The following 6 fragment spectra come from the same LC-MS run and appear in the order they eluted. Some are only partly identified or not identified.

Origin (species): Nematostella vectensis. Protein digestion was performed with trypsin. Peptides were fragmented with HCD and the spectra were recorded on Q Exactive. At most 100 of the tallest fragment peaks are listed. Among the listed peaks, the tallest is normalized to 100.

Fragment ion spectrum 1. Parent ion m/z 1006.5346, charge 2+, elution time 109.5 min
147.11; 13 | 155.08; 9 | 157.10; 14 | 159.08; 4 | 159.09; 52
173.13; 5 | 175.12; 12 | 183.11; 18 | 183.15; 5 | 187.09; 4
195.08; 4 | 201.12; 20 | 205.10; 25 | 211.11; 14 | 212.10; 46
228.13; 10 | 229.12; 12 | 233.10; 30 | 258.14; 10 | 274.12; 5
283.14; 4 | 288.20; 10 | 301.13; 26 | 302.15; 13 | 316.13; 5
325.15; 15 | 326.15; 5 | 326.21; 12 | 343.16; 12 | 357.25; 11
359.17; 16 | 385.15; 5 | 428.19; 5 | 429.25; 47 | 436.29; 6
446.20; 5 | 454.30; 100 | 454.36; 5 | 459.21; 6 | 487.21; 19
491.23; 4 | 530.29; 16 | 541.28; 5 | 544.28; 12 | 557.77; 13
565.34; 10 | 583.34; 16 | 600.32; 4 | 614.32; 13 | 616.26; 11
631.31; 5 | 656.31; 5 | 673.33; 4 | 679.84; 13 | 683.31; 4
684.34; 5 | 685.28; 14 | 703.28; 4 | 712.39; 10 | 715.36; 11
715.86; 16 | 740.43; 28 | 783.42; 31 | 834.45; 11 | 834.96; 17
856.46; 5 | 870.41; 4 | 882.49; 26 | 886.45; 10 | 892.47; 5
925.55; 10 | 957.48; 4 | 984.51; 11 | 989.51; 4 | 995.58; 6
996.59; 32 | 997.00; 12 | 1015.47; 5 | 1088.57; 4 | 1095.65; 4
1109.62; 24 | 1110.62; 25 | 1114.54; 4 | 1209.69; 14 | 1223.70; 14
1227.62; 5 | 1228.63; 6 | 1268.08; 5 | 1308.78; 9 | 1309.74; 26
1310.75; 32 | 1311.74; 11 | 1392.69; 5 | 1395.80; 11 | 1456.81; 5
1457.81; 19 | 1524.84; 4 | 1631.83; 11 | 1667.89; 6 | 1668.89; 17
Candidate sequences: {"EVNPNFSINLVAEEPPIK with an M+2 precursor": "very strong, 99%"}
Measured neutral mass: 2011.055 Da (M+2 peak); Residues whose order the peaks leave open: E1-V2, P4-N5, S7-I8, P16-I17
Ion assignments: 147.11 [y1], 201.12 [a2], 211.11 [b2-H2O], 229.12 [b2], 325.15 [b3-H2O], 326.15 [NPN internal], 343.16 [b3], 357.25 [y3], 359.17 [PNF internal], 436.29 [y4-H2O], 446.20 [PNFS internal], 454.30 [y4], 565.34 [y5-H2O], 583.34 [y5], 673.33 [PNFSIN internal], 683.31 [b6-H2O], 712.39 [y6], 783.42 [y7], 834.45 [y15²⁺], 834.96 [y15²⁺ M+1], 882.49 [y8], 995.58 [y9], 996.59 [y9 M+1], 1109.62 [y10], 1110.62 [y10 M+1], 1309.74 [y12], 1310.75 [y12 M+1], 1456.81 [y13], 1457.81 [y13 M+1], 1667.89 [y15], 1668.89 [y15 M+1]

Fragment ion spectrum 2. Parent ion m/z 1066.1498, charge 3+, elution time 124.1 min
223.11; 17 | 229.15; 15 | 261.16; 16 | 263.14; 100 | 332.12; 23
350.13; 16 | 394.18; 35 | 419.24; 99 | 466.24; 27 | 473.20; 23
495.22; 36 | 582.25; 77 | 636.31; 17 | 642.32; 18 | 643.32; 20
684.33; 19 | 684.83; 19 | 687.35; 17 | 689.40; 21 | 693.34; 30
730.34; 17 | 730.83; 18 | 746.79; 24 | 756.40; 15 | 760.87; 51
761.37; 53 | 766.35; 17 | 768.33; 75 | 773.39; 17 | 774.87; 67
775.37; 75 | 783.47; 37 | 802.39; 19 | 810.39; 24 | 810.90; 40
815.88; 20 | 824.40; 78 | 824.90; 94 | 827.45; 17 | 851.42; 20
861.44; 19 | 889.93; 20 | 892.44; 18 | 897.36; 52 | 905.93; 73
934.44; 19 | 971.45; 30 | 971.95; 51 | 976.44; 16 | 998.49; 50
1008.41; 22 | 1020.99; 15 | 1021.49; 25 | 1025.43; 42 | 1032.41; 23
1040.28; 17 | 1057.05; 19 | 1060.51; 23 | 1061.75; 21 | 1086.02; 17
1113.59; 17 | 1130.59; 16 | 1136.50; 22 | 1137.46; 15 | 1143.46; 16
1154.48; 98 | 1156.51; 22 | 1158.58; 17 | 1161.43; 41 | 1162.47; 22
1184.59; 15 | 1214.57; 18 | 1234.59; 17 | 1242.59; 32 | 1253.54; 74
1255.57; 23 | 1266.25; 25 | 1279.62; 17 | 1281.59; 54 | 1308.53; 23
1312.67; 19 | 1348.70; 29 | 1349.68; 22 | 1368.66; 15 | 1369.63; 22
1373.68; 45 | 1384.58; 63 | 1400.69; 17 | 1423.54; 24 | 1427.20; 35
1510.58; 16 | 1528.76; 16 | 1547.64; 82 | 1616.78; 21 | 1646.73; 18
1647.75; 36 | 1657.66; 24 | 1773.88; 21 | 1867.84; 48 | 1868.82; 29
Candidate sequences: {"KYNLGIGDHWSNYVYMVEQEWSTC[+57.0215]SK with an M+2 precursor": "very strong, 99%"}
Measured neutral mass: 3195.428 Da (M+2 peak); Residues whose order the peaks leave open: K1-I6, G7-D8, C24-K26
Ion assignments: 394.18 [y3], 495.22 [y4], 582.25 [y5], 636.31 [b11²⁺], 684.33 [b12-H2O²⁺], 684.83 [b12-NH3²⁺], 689.40 [b6], 693.34 [b12²⁺], 766.35 [b13-NH3²⁺], 768.33 [y6], 774.87 [b13²⁺], 775.37 [b13²⁺ M+1], 815.88 [b14-NH3²⁺], 824.40 [b14²⁺], 824.90 [b14²⁺ M+1], 861.44 [b8], 897.36 [y7], 905.93 [b15²⁺], 971.45 [b16²⁺], 971.95 [b16²⁺ M+1], 998.49 [b9], 1008.41 [y8-NH3], 1020.99 [b17²⁺], 1021.49 [b17²⁺ M+1], 1025.43 [y8], 1137.46 [y9-NH3], 1154.48 [y9], 1184.59 [b10], 1253.54 [y10], 1384.58 [y11], 1547.64 [y12], 1646.73 [y13]

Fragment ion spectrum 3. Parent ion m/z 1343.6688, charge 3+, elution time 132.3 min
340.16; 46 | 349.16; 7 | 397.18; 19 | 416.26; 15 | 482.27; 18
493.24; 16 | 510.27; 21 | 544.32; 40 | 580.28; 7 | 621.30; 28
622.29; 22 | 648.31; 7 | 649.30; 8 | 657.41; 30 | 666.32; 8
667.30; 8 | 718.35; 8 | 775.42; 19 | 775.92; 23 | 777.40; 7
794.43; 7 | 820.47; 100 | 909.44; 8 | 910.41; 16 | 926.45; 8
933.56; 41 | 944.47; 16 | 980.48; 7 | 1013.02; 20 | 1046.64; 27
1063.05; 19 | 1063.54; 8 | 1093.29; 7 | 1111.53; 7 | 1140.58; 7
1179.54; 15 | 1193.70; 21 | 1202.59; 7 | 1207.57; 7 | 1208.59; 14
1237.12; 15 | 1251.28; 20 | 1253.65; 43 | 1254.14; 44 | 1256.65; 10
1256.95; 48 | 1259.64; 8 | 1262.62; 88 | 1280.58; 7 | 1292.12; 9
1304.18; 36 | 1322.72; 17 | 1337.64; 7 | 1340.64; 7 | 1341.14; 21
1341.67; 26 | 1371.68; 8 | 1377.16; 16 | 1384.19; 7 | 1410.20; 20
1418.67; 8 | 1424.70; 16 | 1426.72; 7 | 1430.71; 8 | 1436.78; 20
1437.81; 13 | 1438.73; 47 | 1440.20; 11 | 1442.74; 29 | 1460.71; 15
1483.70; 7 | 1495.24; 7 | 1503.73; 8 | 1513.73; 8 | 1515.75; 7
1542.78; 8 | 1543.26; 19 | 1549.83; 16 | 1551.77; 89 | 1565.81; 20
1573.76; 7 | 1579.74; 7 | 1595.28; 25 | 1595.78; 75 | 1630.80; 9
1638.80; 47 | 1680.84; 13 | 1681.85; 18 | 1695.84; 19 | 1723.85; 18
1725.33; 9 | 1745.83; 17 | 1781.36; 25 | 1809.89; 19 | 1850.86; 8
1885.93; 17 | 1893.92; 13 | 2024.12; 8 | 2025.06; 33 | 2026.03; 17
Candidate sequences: {"ELPQN[+0.9840]GLSSPEGPDTPEGVVSKEDENEFLIYIQQLR": "weak, 45%", "ELPQNGLSSPEGPDTPEGVVSKEDENEFLIYIQQLR with an M+1 precursor": "weak, 45%"}
Deamidation and a 13C precursor both add about 1 Da.
Measured neutral mass: 4027.985 Da
Ion assignments (top candidate): 416.26 [y3], 544.32 [y4], 622.29 [b6-H2O], 657.41 [y5], 820.47 [y6], 909.44 [b9-H2O], 910.41 [b9-NH3], 933.56 [y7], 1013.02 [y16²⁺], 1046.64 [y8], 1140.58 [y19²⁺], 1193.70 [y9], 1253.65 [y21²⁺], 1304.18 [y22²⁺], 1337.64 [parent-H2O³⁺], 1410.20 [y24²⁺], 1436.78 [y11], 1438.73 [y25²⁺], 1542.78 [y27-H2O²⁺], 1543.26 [y27-NH3²⁺], 1551.77 [y27²⁺], 1565.81 [y12], 1595.28 [y28²⁺], 1595.78 [y28²⁺ M+1], 1638.80 [y29²⁺], 1680.84 [y13], 1681.85 [y13 M+1], 1723.85 [y31²⁺], 1781.36 [y32²⁺], 1809.89 [y14], 1893.92 [y34²⁺], 2025.06 [y16]

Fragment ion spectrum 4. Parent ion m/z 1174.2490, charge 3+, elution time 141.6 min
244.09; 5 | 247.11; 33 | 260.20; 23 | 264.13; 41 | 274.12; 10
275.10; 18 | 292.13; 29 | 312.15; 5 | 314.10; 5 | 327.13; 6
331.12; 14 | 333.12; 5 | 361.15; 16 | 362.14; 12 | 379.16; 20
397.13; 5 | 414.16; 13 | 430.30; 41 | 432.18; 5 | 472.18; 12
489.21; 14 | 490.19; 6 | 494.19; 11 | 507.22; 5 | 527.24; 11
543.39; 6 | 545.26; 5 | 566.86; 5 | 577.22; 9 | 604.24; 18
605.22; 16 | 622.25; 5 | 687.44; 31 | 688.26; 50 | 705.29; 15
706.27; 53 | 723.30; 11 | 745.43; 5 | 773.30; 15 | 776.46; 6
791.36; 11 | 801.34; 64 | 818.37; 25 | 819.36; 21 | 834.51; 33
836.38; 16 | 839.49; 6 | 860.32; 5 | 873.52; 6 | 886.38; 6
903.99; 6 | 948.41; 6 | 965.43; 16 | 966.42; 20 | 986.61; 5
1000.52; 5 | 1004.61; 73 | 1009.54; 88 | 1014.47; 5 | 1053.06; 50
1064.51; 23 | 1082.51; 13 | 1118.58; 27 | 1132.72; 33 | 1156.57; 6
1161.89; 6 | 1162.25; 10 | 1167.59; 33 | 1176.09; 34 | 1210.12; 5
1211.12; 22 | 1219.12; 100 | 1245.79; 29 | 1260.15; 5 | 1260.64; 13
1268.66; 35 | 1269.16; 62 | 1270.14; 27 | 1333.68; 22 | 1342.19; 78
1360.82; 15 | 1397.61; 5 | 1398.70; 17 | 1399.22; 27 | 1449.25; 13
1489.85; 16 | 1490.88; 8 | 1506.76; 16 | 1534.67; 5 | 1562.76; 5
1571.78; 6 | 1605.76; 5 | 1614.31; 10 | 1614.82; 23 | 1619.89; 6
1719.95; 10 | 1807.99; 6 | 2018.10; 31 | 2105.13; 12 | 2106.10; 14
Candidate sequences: {"QYSQDTIFVSNMSPNSTEEDIKGLFGSIGIIK with an M+2 precursor": "very strong, 99%"}
Measured neutral mass: 3519.725 Da (M+2 peak); Residues whose order the peaks leave open: Q1-Y2, S10-N11, P14-N15, T17-E18, G23-L24, G26-S27, G29-I30, I31-K32
Ion assignments: 244.09 [QD internal], 260.20 [y2], 264.13 [a2], 274.12 [b2-H2O], 275.10 [b2-NH3], 292.13 [b2], 331.12 [SQD internal], 333.12 [SNM internal], 361.15 [b3-H2O], 362.14 [b3-NH3], 379.16 [b3], 430.30 [y4], 432.18 [SQDT internal], 489.21 [b4-H2O], 490.19 [b4-NH3], 494.19 [YSQD internal], 507.22 [b4], 543.39 [y5], 566.86 [y11²⁺], 604.24 [b5-H2O], 605.22 [b5-NH3], 622.25 [b5], 687.44 [y7], 705.29 [b6-H2O], 706.27 [b6-NH3], 723.30 [b6], 745.43 [y14²⁺], 818.37 [b7-H2O], 819.36 [b7-NH3], 834.51 [y8], 836.38 [b7], 903.99 [y17²⁺], 965.43 [b8-H2O], 966.42 [b8-NH3], 986.61 [y10-H2O], 1004.61 [y10], 1009.54 [y19²⁺], 1053.06 [y20²⁺], 1064.51 [b9-H2O], 1082.51 [b9], 1118.58 [y21²⁺], 1132.72 [y11], 1167.59 [parent-H2O³⁺], 1210.12 [y23-H2O²⁺], 1219.12 [y23²⁺], 1245.79 [y12], 1260.15 [y24-NH3²⁺], 1260.64 [y24-NH3²⁺ M+1], 1268.66 [y24²⁺], 1269.16 [y24²⁺ M+1], 1333.68 [y25-NH3²⁺], 1342.19 [y25²⁺], 1360.82 [y13], 1397.61 [b12-NH3], 1449.25 [y27²⁺], 1489.85 [y14], 1506.76 [y28²⁺], 1614.31 [y30²⁺], 1614.82 [y30²⁺ M+1], 1719.95 [y16], 2018.10 [y19], 2105.13 [y20]

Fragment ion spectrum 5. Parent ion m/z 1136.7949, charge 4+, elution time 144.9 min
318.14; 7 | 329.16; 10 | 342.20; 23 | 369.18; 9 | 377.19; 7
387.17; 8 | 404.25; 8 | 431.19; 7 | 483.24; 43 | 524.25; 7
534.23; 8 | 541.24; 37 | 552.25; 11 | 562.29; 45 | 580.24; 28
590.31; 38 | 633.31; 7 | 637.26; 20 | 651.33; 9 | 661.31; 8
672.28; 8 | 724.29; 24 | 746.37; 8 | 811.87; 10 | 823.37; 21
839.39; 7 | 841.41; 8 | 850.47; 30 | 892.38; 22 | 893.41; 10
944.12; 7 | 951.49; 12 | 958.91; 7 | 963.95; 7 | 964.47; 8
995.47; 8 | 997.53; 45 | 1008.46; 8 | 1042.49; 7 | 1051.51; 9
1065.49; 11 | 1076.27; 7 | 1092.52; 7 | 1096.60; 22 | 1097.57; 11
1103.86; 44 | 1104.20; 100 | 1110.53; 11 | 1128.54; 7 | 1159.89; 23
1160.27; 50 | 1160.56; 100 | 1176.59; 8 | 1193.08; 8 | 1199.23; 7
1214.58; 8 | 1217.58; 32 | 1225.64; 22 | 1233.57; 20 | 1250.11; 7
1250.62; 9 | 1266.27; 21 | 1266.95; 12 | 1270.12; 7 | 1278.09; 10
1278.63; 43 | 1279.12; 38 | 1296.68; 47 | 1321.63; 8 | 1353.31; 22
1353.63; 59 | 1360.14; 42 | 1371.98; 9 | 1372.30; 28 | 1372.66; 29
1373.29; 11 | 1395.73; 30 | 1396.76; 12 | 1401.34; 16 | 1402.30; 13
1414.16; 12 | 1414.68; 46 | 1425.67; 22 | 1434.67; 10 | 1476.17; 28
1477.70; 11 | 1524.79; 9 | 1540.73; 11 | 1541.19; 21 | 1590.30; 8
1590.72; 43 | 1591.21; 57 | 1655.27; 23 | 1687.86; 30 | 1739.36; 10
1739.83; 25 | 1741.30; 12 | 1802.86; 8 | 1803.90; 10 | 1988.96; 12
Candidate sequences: {"LEVSGPYFGDPAPPC[+57.0215]KPGPC[+57.0215]WQLWDYEVAEVFFLGEKEK with an M+2 precursor": "strong, 95%"}
Measured neutral mass: 4543.150 Da (M+2 peak); Residues whose order the peaks leave open: L1-V3, G5-Y7, F8-D10, P11-A12, P13-K16, P17-Q22, F33-L34, G35-E36, K37-K39
Ion assignments: 318.14 [GPY internal], 342.20 [b3], 404.25 [y3], 483.24 [PPC[+57.0215]K internal], 580.24 [PYFGD internal], 590.31 [y5], 651.33 [PAPPC[+57.0215]K internal], 746.37 [b7], 850.47 [y7], 997.53 [y8], 1051.51 [y17²⁺], 1065.49 [b10], 1096.60 [y9], 1103.86 [y27³⁺], 1104.20 [y27³⁺ M+1], 1159.89 [y29³⁺], 1225.64 [y10], 1233.57 [b12], 1266.27 [y32³⁺], 1296.68 [y11], 1371.98 [y35³⁺], 1372.30 [y35³⁺ M+1], 1395.73 [y12], 1414.16 [y23²⁺], 1414.68 [y23²⁺ M+1], 1524.79 [y13], 1655.27 [y27²⁺], 1687.86 [y14], 1739.36 [y29²⁺], 1802.86 [y15], 1988.96 [y16]

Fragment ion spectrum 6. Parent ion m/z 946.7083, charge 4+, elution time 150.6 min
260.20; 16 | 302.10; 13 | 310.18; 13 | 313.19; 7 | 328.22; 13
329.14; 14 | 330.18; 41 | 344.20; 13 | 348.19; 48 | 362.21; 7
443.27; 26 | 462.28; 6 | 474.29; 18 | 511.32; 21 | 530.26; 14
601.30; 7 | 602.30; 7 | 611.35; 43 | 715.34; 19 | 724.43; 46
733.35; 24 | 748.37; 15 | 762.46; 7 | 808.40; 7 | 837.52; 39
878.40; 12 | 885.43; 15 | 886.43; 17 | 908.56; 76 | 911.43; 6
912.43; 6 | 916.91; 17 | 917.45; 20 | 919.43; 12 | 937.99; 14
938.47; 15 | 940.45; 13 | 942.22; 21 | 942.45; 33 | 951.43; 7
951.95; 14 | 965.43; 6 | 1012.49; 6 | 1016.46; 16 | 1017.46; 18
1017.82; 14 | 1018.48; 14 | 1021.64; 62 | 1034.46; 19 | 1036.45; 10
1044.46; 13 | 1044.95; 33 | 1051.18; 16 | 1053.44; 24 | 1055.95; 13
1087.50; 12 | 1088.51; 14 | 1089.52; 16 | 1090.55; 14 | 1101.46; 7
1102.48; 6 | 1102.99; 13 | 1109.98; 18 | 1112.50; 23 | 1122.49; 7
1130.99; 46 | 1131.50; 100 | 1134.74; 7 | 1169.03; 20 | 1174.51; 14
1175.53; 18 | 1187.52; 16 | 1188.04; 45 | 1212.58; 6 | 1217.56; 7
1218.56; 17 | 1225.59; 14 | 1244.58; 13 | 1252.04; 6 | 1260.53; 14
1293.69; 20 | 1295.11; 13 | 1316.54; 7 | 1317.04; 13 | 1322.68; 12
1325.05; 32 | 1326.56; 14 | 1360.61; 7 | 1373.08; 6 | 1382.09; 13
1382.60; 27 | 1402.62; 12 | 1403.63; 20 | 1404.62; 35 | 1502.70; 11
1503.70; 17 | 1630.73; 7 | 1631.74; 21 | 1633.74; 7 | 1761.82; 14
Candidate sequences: {"EDFNKVWDYYDKDNSGEIEGDEILALLHDVLK with an M+1 precursor": "very strong, 99%"}
Measured neutral mass: 3782.804 Da (M+1 peak); Residues whose order the peaks leave open: E1-V6, D11-K12, D13-N14, S15-E17, G20-D21, D29-V30, L31-K32
Ion assignments: 260.20 [y2], 302.10 [EGD internal], 474.29 [y4], 511.32 [y9²⁺], 611.35 [y5], 715.34 [b6-H2O], 724.43 [y6], 733.35 [b6], 808.40 [y22³⁺], 837.52 [y7], 908.56 [y8], 916.91 [b14²⁺], 919.43 [b7], 942.22 [parent-NH3⁴⁺], 1016.46 [b8-H2O], 1017.46 [b8-H2O M+1], 1021.64 [y9], 1034.46 [b8], 1053.44 [b17²⁺], 1090.55 [y20²⁺], 1101.46 [b18-NH3²⁺], 1109.98 [b18²⁺], 1134.74 [y10], 1174.51 [b19²⁺], 1252.04 [b21-NH3²⁺], 1260.53 [b21²⁺], 1316.54 [b22-NH3²⁺], 1317.04 [b22-NH3²⁺ M+1], 1325.05 [b22²⁺], 1373.08 [b23-NH3²⁺]